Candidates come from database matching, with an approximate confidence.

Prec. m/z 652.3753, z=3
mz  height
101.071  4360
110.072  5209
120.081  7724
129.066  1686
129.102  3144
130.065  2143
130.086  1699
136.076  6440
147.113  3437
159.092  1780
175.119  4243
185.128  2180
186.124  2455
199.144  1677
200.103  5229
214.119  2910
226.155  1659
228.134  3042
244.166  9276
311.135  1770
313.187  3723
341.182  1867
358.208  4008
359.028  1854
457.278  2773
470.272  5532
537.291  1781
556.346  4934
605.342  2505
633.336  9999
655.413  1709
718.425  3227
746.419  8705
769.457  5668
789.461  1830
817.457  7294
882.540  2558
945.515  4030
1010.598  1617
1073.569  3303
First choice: RLAEYIAQQLNVVVNPK (high, 99%)
Mass error: +2.1 ppm
Share of listed intensity explained: 83%
Cleavages seen: 13 of 16
Species: Escherichia coli
Order taken from the database: R1-E4
Marked peaks: y_1 (147.11), y_2 (244.17), y_3 (358.21), y_4 (457.28), y_5 (556.35), y_6 (655.41), y_7 (769.46), y_8 (882.54), y_9 (1010.60), b_4 (470.27), b_5 (633.34), b_6 (746.42), b_7 (817.46), b_8 (945.52), b_9 (1073.57), b_9 2+ (537.29), y_1-H2O (129.10), y_1-NH3 (130.09), y_2-H2O (226.16), y_3-NH3 (341.18), a_5 (605.34), a_6 (718.43), a_7 (789.46), int. LA (185.13), int. NV-CO (186.12), int. VV (199.14), int. AQ (200.10), int. NV (214.12), int. LN (228.13), int. IAQ (313.19), Imm-Q (101.07), Imm-Y (136.08)

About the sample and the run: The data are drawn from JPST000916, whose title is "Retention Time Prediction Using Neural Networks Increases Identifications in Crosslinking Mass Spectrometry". Sample organism: Escherichia coli. The study develops a neural network (xiRT) to predict chromatographic retention times of crosslinked peptides and uses them to rescore crosslink identifications. Data come from a DSS-crosslinked E. coli lysate separated by SEC, SCX, hSAX and reversed-phase chromatography, and from a crosslinked Fanconi anaemia monoubiquitin ligase complex separated by SCX and reversed phase. Experimental condition: strain: K-12 BW25113; material: cell lysate (soluble high molecular weight proteome); treatment: crosslinked with disuccinimidyl suberate; extract: SEC fractions pooled, SCX and hSAX fractionation; fraction: SCX 18, hSAX 10. Protein digestion was performed with trypsin. Spectra were acquired on Q Exactive.